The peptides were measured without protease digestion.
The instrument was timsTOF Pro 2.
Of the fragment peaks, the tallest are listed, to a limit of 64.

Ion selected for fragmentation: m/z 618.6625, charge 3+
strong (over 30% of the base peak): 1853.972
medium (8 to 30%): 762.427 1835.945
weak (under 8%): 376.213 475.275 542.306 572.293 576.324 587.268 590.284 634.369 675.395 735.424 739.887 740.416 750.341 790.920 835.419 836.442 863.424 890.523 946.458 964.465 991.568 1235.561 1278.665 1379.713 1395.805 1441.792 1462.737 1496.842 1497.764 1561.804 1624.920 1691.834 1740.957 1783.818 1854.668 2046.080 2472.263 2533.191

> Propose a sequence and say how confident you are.
1) GGDGATKYITKSVTVTQK, 99%

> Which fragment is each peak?
  376.213 y3
  475.275 y4
  542.306 y15^3+
  576.324 y5
  587.268 b7
  590.284 b12^2+
  634.369 y11^2+
  675.395 y6
  739.887 b15^2+
  740.416 y13-NH3^2+
  750.341 b8
  762.427 y7
  835.419 a9
  863.424 b9
  890.523 y8
  946.458 b10-H2O
  964.465 b10
  991.568 y9
  1278.665 b13
  1379.713 b14
  1395.805 y12
  1496.842 y13
  1561.804 b16-H2O
  1624.920 y15
  1853.972 precursor